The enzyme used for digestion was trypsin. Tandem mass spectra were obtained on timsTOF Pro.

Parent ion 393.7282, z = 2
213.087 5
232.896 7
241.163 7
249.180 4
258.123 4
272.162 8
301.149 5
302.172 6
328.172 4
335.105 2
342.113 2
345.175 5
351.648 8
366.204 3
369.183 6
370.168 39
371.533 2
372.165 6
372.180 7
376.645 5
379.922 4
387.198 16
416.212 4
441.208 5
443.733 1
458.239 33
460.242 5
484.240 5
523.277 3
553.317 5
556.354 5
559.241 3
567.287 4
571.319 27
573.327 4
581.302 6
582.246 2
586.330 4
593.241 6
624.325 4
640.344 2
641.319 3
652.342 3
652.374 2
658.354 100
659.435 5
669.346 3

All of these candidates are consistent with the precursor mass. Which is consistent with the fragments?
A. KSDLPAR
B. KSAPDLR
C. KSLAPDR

C, i.e. KSLAPDR. How many b and y ions does each candidate match? 2 for A, 2 for B and 4 for C.

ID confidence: 0.99
Identified fragments:
387.198	y3
458.239	y4
571.319	y5
658.354	y6
369.183	y3-H2O
370.168	y3-NH3
441.208	y4-NH3
553.317	y5-H2O
640.344	y6-H2O
641.319	y6-NH3
213.087	internal-PD
272.162	internal-SLA